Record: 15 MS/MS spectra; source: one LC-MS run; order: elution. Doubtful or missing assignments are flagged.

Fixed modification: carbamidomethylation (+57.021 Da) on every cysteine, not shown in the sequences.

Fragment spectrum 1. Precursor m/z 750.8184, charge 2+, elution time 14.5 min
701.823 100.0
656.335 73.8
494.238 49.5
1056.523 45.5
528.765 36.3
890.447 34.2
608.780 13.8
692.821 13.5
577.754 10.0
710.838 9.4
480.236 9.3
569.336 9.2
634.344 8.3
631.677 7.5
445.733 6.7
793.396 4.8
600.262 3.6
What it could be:
#1 VSCPS[Phospho]PHPSPEAR [99%]
Mods: phosphorylation on S5
Molecular formula: C59H94N19O23PS
Theoretical neutral mass: 1499.6228 Da
Intensity explained: 77%
Bond coverage: 4 of 12
Peak labels:
y8^2: 445.733
y9-98^2: 480.236
y10-98^2: 528.765
y10^2: 577.754
y11-98^2: 608.780
y6: 656.335
prec-98^2: 701.823
y7: 793.396
y8: 890.447
y10-98: 1056.523

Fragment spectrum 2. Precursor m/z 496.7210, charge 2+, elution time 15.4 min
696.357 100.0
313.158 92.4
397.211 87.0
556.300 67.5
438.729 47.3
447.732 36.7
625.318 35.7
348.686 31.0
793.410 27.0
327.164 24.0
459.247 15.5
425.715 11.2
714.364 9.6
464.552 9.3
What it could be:
#1 TPAS[Phospho]PHFR [99%]
Mods: phosphorylation on S4
Molecular formula: C41H62N13O14P
Theoretical neutral mass: 991.4277 Da
Intensity explained: 83%
Bond coverage: 2 of 7
Peak labels:
y5-98^2: 313.158
y6-98^2: 348.686
y7-98^2: 397.211
prec-98^2: 447.732
y3: 459.247
y4: 556.300
y5-98: 625.318
y6-98: 696.357
y7-98: 793.410

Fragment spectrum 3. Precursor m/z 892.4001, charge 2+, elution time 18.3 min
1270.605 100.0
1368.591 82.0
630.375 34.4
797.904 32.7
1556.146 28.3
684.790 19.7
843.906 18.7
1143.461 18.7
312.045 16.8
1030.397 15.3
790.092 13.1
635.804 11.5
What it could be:
#1 IQSSPGALSEDKCS[Phospho]PK [55%]
#2 IQSSPGALS[Phospho]EDKCSPK [5%]
#3 something unlisted [40%]
The site of the modification is ambiguous.
Peak labels, taking the likeliest candidate:
y12-98^2: 635.804
y12^2: 684.790
y8: 1030.397
y9: 1143.461
y12-98: 1270.605
y12: 1368.591

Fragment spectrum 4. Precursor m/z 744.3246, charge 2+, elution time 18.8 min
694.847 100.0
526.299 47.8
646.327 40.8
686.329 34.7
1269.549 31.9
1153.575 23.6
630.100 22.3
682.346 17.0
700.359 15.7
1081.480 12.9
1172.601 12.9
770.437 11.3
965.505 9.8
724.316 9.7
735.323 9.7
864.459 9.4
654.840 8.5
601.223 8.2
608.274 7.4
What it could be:
#1 AM[Oxidation]STTS[Phospho]ISSPQPGK [40%]
#2 AM[Oxidation]STT[Phospho]SISSPQPGK [20%]
#3 AM[Oxidation]STTSISS[Phospho]PQPGK [15%]
#4 AM[Oxidation]STTSIS[Phospho]SPQPGK [5%]
#5 something unlisted [20%]
The site of the modification is ambiguous.
Peak labels, taking the likeliest candidate:
y5: 526.299
y7-18: 682.346
y7: 700.359
prec-18^2: 735.323
y10: 1081.480
y12: 1269.549

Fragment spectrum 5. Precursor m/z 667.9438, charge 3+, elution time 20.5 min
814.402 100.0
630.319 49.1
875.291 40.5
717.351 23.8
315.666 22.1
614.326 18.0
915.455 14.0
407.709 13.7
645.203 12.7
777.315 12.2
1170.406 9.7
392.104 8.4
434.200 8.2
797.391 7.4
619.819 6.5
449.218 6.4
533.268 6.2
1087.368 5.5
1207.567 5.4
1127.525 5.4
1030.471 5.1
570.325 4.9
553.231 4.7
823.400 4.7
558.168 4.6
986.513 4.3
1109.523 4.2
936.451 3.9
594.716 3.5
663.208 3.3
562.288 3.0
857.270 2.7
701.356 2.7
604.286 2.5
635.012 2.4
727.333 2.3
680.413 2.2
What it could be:
#1 SHS[Phospho]PSSPDPDTPSPVGDSR [80%]
#2 S[Phospho]HSPSSPDPDTPSPVGDSR [10%]
The site of the modification is ambiguous.
Peak labels, taking the likeliest candidate:
y6^2: 315.666
b3: 392.104
y8^2: 407.709
y4: 434.200
y9-18^2: 449.218
y5: 533.268
b5-18: 558.168
b11^2: 594.716
y6: 630.319
b6-18: 645.203
b6: 663.208
y7: 717.351
b8-98: 777.315
y8-17: 797.391
y8: 814.402
b8-18: 857.270
b8: 875.291
y9: 915.455
y10: 1030.471
b10: 1087.368
y11-18: 1109.523
y11: 1127.525
b11-18: 1170.406

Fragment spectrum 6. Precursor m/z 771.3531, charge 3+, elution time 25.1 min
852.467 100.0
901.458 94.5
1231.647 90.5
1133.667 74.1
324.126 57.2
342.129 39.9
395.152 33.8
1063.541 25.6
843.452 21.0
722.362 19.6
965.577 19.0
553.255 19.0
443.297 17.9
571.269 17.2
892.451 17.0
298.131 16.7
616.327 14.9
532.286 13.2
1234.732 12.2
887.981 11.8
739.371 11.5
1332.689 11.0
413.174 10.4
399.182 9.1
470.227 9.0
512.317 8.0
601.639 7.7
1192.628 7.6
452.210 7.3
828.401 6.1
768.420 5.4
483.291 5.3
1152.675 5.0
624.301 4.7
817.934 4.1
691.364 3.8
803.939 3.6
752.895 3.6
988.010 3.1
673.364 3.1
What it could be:
#1 [Acetyl]-S[Phospho]ETAPAETATPAPVEKS[Phospho]PAKK [70%]
#2 [Acetyl]-SET[Phospho]APAETATPAPVEKS[Phospho]PAKK [25%]
The site of the modification is ambiguous.
Peak labels, taking the likeliest candidate:
b3-98: 342.129
y4: 443.297
int PAETA: 470.227
y9-98^2: 483.291
y5-98: 512.317
y9^2: 532.286
int PAETAT: 571.269
y11^2: 616.327
y14^2: 752.895
y15-98^2: 768.420
y16-98^2: 803.939
y17-98^2: 852.467
y18-98^2: 887.981
y17-18^2: 892.451
y17^2: 901.458
y9-98: 965.577
y11-98: 1133.667
y11: 1231.647
y12-98: 1234.732
y12: 1332.689

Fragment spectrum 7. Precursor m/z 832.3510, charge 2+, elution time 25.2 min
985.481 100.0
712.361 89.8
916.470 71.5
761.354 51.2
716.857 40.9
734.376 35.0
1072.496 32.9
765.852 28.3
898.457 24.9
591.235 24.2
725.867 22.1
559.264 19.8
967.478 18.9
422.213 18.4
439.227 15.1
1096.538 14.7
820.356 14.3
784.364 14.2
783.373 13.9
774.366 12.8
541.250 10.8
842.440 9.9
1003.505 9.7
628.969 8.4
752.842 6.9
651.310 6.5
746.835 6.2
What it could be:
#1 TS[Phospho]PSKS[Phospho]PFLHSGMK [35%]
#2 TS[Phospho]PS[Phospho]KSPFLHSGMK [20%]
#3 T[Phospho]S[Phospho]PSKSPFLHSGMK [10%]
#4 T[Phospho]SPSKS[Phospho]PFLHSGMK [10%]
#5 something unlisted [25%]
The site of the modification is ambiguous.
Peak labels, taking the likeliest candidate:
y4: 422.213
y5-18: 541.250
y5: 559.264
prec-98^2: 783.373
y8-18: 898.457
y8: 916.470
y9-98: 985.481

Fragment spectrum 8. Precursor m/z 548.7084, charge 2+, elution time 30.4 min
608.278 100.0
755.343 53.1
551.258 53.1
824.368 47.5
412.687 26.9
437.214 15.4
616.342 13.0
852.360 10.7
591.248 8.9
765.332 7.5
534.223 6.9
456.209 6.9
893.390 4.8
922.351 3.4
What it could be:
#1 SSS[Phospho]FGNFDR [98%]
Mods: phosphorylation on S3
Molecular formula: C43H62N13O19P
Theoretical neutral mass: 1095.4023 Da
Intensity explained: 86%
Bond coverage: 5 of 8
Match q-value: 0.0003
Peak labels:
y7-98^2: 412.687
y3: 437.214
y4: 551.258
y5-17: 591.248
y5: 608.278
y6: 755.343
y7-98: 824.368
y7: 922.351

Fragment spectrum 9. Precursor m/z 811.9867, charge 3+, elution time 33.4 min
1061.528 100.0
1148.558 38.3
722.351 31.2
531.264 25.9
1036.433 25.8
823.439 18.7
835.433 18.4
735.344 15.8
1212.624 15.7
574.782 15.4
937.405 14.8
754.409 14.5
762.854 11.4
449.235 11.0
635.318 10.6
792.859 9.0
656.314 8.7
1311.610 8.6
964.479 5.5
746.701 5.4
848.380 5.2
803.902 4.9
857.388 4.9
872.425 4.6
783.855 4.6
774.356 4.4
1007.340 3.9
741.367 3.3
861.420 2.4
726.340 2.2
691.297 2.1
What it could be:
#1 TYS[Phospho]ECEDGTYSPEISWHHR [85%]
#2 T[Phospho]YSECEDGTYSPEISWHHR [5%]
#3 TY[Phospho]SECEDGTYSPEISWHHR [5%]
The site of the modification is ambiguous.
Mods: phosphorylation on S3
Molecular formula: C101H141N28O39PS
Theoretical neutral mass: 2432.9369 Da
Intensity explained: 80%
Bond coverage: 12 of 18
Peak labels, taking the likeliest candidate:
y3: 449.235
y8^2: 531.264
y9^2: 574.782
y4: 635.318
y10^2: 656.314
y5: 722.351
y12-18^2: 726.340
y12^2: 735.344
y13-18^2: 783.855
y13^2: 792.859
y6: 835.433
y14-18^2: 848.380
y14^2: 857.388
y15^2: 937.405
y7: 964.479
y17-98^2: 1036.433
y8: 1061.528
y9: 1148.558
y10: 1311.610

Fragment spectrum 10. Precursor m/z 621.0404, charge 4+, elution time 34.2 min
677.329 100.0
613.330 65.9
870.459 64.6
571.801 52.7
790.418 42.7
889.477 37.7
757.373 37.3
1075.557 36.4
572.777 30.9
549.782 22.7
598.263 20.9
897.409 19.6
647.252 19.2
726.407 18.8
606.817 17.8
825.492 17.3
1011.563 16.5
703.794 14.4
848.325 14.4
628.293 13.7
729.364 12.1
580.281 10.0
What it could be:
#1 LSSESHHGGS[Phospho]PIHWVLPAGM[Oxidation]SAK [55%]
#2 LS[Phospho]SESHHGGSPIHWVLPAGM[Oxidation]SAK [15%]
#3 LSSES[Phospho]HHGGSPIHWVLPAGM[Oxidation]SAK [10%]
#4 LSS[Phospho]ESHHGGSPIHWVLPAGM[Oxidation]SAK [10%]
The site of the modification is ambiguous.
Peak labels, taking the likeliest candidate:
y6: 580.281
y11^2: 606.817
y7-64: 613.330
y7: 677.329
b13^2: 703.794
y8: 790.418
y9: 889.477
y10-64: 1011.563
y10: 1075.557

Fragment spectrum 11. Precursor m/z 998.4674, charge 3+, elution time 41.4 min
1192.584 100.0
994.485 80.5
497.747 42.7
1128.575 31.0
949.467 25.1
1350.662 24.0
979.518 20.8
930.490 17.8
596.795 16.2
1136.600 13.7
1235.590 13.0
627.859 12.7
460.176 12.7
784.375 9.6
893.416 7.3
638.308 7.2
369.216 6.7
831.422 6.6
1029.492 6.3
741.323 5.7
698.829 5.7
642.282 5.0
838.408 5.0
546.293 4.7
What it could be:
#1 LS[Phospho]VGSVTSRPST[Phospho]PTLGTPTPQTM[Oxidation]SVSTK [10%]
#2 LSVGS[Phospho]VTSRPST[Phospho]PTLGTPTPQTM[Oxidation]SVSTK [10%]
#3 LS[Phospho]VGSVTSRPS[Phospho]TPTLGTPTPQTM[Oxidation]SVSTK [5%]
#4 something unlisted [75%]
The site of the modification is ambiguous.
Peak labels, taking the likeliest candidate:
y9^2: 497.747
y11^2: 596.795
y12-18^2: 638.308
y16^2: 831.422
y9-64: 930.490
y9: 994.485
y11: 1192.584
y23^2: 1235.590
y13: 1350.662

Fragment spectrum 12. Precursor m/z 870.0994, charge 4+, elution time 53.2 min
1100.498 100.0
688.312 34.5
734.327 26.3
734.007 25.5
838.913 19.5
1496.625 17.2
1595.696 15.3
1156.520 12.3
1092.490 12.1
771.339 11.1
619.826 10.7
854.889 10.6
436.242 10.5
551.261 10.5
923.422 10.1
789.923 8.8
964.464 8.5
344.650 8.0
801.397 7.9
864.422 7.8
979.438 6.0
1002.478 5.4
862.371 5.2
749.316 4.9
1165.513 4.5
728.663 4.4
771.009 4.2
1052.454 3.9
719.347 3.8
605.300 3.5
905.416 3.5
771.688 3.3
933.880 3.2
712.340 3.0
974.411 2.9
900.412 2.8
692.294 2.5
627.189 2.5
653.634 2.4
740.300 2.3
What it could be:
#1 GYDS[Phospho]EDDTWEPEQHLVNCEEYIHDFNR [35%]
#2 GY[Phospho]DSEDDTWEPEQHLVNCEEYIHDFNR [30%]
#3 GYDSEDDT[Phospho]WEPEQHLVNCEEYIHDFNR [20%]
The site of the modification is ambiguous.
Peak labels, taking the likeliest candidate:
y4: 551.261
y5: 688.312
y17^3: 734.007
y11-17^2: 740.300
y6: 801.397
y13^2: 854.889
y14^2: 923.422
y7: 964.464
y17^2: 1100.498
y18-17^2: 1156.520
y11: 1496.625
y12: 1595.696

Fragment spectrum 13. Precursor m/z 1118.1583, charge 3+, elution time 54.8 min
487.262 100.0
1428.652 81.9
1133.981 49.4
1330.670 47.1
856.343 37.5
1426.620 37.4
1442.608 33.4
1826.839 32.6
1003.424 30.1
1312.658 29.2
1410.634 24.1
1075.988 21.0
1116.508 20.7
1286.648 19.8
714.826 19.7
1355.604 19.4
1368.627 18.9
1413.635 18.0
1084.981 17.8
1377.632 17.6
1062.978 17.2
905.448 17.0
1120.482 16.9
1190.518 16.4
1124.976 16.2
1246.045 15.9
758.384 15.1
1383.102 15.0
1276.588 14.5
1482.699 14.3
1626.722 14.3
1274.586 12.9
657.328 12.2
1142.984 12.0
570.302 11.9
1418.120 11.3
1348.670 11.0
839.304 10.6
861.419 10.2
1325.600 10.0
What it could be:
#1 TVAISDAAQLPHDYCTT[Phospho]PGGTLFSTT[Phospho]PGGTR [45%]
#2 T[Phospho]VAISDAAQLPHDYCTTPGGTLFSTT[Phospho]PGGTR [10%]
#3 TVAIS[Phospho]DAAQLPHDYCTTPGGTLFSTT[Phospho]PGGTR [10%]
#4 TVAISDAAQLPHDYCT[Phospho]TPGGTLFSTT[Phospho]PGGTR [10%]
#5 something unlisted [25%]
The site of the modification is ambiguous.
Peak labels, taking the likeliest candidate:
y5: 487.262
y6-98: 570.302
y14^2: 714.826
y8-98: 758.384
y8: 856.343
y9-98: 905.448
y9: 1003.424
y10: 1116.508
y21-98^2: 1142.984
y12: 1274.586
y14-98: 1330.670
y14-18: 1410.634
y14: 1428.652
b14: 1482.699
b17-98: 1826.839

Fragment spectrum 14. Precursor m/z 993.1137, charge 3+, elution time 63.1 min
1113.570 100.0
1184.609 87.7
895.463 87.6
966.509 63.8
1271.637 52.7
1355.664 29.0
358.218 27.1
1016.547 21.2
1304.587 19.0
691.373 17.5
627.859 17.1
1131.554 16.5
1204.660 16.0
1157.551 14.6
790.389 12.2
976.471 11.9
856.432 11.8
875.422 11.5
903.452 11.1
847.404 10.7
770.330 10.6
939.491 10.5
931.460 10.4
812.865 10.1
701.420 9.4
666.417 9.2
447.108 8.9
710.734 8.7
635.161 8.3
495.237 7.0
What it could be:
#1 LS[Phospho]YSDKNLIDSM[Oxidation]DQSAFAGFSFVNPK [45%]
#2 LSYS[Phospho]DKNLIDSM[Oxidation]DQSAFAGFSFVNPK [45%]
The site of the modification is ambiguous.
Peak labels, taking the likeliest candidate:
y6: 691.373
y8: 895.463
b8-98: 903.452
y9: 966.509
b9-98: 1016.547
y10: 1113.570
b10-98: 1131.554
y21-18^2: 1157.551
y11: 1184.609
y12: 1271.637

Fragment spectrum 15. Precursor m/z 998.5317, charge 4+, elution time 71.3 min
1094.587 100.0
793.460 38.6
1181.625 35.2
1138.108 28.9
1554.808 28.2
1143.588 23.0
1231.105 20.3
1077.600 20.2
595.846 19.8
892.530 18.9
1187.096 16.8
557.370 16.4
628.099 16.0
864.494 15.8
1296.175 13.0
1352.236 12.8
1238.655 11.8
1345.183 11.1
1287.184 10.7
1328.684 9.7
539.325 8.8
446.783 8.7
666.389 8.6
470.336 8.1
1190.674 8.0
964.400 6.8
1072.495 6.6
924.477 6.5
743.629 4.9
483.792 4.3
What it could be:
#1 NVAKPSPVVGQLIDLSSPLIQLS[Phospho]PEADKENVDSPLLK [85%]
#2 something unlisted [15%]
Mods: phosphorylation on S23
Molecular formula: C174H293N44O60P
Theoretical neutral mass: 3990.0966 Da
Intensity explained: 73%
Bond coverage: 11 of 36
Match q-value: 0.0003
Peak labels:
y4: 470.336
y5: 557.370
b12^2: 595.846
b8: 793.460
b9: 892.530
b11: 1077.600
y20-98^2: 1094.587
y21-98^2: 1138.108
y20^2: 1143.588
y22-98^2: 1181.625
y21^2: 1187.096
b12: 1190.674
y23^2: 1287.184
y12: 1328.684
y25-98^2: 1352.236
y14: 1554.808

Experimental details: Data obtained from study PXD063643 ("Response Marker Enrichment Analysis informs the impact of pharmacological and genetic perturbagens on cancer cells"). The sample originates from Homo sapiens. The sample: strain: P31/FUJ; material: acute myeloid leukaemia cell line cells; health: acute myeloid leukaemia; treatment: cytarabine; dose: 2 µM; time: 6 h; extract: phosphopeptide enrichment (TiO2). Protein cleavage by trypsin. Mass spectrometer: Q Exactive.